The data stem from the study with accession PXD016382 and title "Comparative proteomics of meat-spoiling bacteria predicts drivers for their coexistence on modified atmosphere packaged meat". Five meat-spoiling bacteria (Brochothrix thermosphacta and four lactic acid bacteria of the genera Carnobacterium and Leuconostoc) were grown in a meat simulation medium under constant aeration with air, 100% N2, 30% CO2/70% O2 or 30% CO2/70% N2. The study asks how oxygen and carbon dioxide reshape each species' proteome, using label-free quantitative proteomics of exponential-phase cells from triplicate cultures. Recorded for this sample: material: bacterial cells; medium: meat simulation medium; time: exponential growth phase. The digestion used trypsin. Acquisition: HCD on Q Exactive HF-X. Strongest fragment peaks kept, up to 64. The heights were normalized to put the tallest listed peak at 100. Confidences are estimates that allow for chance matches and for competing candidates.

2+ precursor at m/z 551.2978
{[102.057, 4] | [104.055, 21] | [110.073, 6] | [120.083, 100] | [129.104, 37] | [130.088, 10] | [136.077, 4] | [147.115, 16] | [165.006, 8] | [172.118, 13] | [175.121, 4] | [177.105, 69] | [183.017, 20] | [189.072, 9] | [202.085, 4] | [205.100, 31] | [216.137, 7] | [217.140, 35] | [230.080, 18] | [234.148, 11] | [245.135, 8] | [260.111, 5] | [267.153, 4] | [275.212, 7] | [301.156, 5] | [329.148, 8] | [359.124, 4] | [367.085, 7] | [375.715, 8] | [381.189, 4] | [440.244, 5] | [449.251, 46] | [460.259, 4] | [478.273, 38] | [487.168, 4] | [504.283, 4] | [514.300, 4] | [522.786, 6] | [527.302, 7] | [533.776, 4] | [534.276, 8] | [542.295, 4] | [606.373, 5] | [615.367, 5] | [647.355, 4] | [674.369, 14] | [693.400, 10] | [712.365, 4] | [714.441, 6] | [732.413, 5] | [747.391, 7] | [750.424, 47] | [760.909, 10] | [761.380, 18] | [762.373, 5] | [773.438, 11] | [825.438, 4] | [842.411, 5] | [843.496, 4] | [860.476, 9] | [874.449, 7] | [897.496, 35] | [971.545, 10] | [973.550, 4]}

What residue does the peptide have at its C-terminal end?
K, lysine.

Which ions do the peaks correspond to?
120.083 = immonium F; 129.104 = y1-H2O; 130.088 = y1-NH3; 147.115 = y1; 177.105 = a2; 205.100 = b2; 216.137 = y2-H2O; 234.148 = y2; 375.715 = y7²⁺; 440.244 = y8-H2O²⁺; 449.251 = y8²⁺; 460.259 = y4-H2O; 478.273 = y4; 522.786 = y9²⁺; 542.295 = precursor-H2O²⁺; 606.373 = y5; 693.400 = y6; 732.413 = y7-H2O; 750.424 = y7; 897.496 = y8

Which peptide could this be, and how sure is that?
#1 GFFGSKPFSK (confidence 0.99)
Probable second peptide in the scan: MGAEVFHALK [z=2] - 189.072 = b2; 260.111 = b3; 615.367 = y5; 714.441 = y6; 971.545 = y9